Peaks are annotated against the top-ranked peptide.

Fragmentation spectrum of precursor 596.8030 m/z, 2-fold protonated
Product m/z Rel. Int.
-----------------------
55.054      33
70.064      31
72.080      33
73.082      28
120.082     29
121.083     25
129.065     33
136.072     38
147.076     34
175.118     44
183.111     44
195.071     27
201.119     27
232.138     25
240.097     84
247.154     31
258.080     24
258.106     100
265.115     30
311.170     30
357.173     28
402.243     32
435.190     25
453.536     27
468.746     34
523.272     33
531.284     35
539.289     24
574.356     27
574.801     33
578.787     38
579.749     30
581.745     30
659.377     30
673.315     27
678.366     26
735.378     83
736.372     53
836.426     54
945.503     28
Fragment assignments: 175.118: y1; 402.243: y3; 531.284: y4; 678.366: y5; 735.378: y6; 836.426: y7; 258.106: b2; 357.173: b3; 523.272: y9-H2O 2+; 240.097: b2-H2O; 72.080: Imm-V; 120.082: Imm-F
Proposed sequence: EQVTGFENLR (prob. 0.99)
Modified residues: none
Chemical formula: C51H81N15O18
Calculated monoisotopic mass: 1191.5884 Da
Intensity explained: 40%
Backbone bonds with an ion: 7 of 9
Neutral mass: 1191.591 Da

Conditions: Organism of origin: Haloferax mediterranei ATCC 33500. Recorded for this sample: strain: R-4 (ATCC 33500); material: membrane fraction (detergent micelles); genotype: wild type; treatment: anaerobic with 50 mM nitrate (denitrifying); time: 6 days anaerobic incubation; medium: 20% salt water with 0.5% yeast extract; extract: Triton X-100 solubilised membrane proteins; method: reversed-phase peptide LC, positive ESI QTOF, Auto MS/MS. Proteins were proteolysed with trypsin. Ions fragmented via CID.